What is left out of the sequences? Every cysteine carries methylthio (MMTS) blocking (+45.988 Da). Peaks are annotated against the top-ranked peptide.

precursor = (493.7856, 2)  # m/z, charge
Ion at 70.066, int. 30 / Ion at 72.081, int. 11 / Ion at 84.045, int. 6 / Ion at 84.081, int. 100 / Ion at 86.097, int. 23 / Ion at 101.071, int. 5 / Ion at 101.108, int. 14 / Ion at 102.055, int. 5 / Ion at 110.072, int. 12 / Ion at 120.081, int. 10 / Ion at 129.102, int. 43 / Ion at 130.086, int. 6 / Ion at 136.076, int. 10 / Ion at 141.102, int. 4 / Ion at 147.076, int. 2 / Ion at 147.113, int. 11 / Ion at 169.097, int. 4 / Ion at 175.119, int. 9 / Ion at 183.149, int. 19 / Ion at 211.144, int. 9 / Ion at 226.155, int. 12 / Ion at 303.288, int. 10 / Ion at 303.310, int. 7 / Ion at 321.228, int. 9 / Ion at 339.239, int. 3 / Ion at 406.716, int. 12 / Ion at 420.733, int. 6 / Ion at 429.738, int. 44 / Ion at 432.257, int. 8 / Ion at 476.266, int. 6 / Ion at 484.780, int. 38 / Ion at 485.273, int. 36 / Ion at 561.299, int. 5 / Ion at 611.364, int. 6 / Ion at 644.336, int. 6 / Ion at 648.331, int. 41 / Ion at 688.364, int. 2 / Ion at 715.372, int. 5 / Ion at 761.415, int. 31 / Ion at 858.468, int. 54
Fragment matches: [(175.119, "y1"), (432.257, "y4"), (561.299, "y5"), (648.331, "y6"), (761.415, "y7"), (858.468, "y8"), (429.738, "y8^2"), (226.155, "b2"), (339.239, "b3"), (420.733, "y8-H2O^2"), (321.228, "b3-H2O"), (101.108, "a1"), (484.780, "precursor-H2O^2"), (485.273, "precursor-NH3^2"), (183.149, "internal PL-CO"), (211.144, "internal PL"), (70.066, "P immonium"), (84.045, "E-H2O immonium"), (84.081, "K-NH3 immonium"), (86.097, "L/I immonium"), (102.055, "E immonium")]
Putative IDs:
- KPLSESLGR (0.99)
Modified residues: none; Formula: C42H75N13O14; Calculated monoisotopic mass: 985.5556 Da; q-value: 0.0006; Neutral mass: 985.557 Da

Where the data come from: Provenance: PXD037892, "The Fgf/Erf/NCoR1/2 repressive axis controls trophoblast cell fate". The sample comes from Mus musculus. The proteins had been digested by trypsin. Fragmentation was carried out by HCD.